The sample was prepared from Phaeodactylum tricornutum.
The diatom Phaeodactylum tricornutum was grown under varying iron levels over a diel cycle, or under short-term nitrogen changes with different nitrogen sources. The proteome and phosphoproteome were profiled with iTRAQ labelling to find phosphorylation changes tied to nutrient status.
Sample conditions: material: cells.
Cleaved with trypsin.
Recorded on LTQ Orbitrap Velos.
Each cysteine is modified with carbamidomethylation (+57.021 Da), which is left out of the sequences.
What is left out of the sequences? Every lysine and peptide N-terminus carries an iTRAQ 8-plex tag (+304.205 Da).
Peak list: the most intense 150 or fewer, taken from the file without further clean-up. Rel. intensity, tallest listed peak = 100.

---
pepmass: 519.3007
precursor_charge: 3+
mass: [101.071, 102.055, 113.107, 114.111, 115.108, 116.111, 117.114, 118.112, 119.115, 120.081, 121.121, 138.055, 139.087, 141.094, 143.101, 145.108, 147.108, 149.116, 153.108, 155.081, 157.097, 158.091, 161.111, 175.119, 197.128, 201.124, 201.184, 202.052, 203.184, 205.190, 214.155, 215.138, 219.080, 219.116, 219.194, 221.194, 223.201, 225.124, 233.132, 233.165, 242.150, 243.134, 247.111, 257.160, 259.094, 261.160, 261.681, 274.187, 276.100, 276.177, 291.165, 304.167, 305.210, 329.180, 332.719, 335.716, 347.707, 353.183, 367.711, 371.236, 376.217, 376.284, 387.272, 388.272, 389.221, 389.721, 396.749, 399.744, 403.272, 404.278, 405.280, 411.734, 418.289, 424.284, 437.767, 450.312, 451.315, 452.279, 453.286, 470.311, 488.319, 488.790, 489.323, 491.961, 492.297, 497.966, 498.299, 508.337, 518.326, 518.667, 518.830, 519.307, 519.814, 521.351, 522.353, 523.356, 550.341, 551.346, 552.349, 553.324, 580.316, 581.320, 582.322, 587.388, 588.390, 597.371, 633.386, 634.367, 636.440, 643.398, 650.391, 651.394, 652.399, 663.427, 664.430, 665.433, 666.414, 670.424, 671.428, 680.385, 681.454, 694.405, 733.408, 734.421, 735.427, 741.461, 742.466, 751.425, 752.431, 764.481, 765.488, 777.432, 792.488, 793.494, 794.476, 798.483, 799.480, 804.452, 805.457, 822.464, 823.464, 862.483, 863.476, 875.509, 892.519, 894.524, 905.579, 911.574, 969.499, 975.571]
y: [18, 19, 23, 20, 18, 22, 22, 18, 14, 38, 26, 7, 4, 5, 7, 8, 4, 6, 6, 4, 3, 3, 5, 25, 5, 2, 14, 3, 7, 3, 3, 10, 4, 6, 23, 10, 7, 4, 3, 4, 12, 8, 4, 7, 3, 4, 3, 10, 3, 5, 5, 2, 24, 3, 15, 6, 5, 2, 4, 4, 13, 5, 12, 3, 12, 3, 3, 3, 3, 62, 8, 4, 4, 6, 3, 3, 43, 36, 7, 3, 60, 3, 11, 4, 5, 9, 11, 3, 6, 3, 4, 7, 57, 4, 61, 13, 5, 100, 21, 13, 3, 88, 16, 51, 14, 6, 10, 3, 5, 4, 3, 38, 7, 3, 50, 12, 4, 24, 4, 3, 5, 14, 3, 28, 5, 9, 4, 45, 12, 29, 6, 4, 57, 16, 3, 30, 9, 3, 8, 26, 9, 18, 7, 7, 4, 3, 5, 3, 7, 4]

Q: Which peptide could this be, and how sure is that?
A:
1) FELGAM[+15.9949]VTLVR - high

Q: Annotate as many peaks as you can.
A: 102.055 immonium E, 113.107 reporter ion, 114.111 reporter ion, 115.108 reporter ion, 116.111 reporter ion, 117.114 reporter ion, 118.112 reporter ion, 119.115 reporter ion, 121.121 reporter ion, 158.091 y1-NH3, 175.119 y1, 242.150 internal LGA, 257.160 y2-NH3, 274.187 y2, 276.100 internal GAM[+15.9949], 305.210 tag ion, 335.716 y6-CH4SO²⁺, 367.711 y6²⁺, 387.272 y3, 388.272 y3 iso1, 424.284 a1, 452.279 b1, 453.286 b1 iso1, 470.311 y4-H2O, 488.319 y4, 489.323 y4 iso1, 497.966 p-CH4SO³⁺, 498.299 p-CH4SO³⁺ iso1, 553.324 a2, 581.320 b2, 582.322 b2 iso1, 587.388 y5, 588.390 y5 iso1, 666.414 a3, 670.424 y6-CH4SO, 671.428 y6-CH4SO iso1, 694.405 b3, 733.408 b4-H2O, 734.421 y6, 735.427 y6 iso1, 741.461 y7-CH4SO, 742.466 y7-CH4SO iso1, 751.425 b4, 752.431 b4 iso1, 798.483 y8-CH4SO, 799.480 y8-CH4SO iso1, 804.452 b5-H2O, 805.457 y7, 822.464 b5, 823.464 b5 iso1, 862.483 y8, 969.499 b6, 975.571 y9

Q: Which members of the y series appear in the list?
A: y1, y2, y3, y4, y5, y6, y7, y8 and y9.

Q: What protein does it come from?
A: 40S ribosomal protein S4 (PHATRDRAFT_17324, B7FNY3), residues 175 to 185.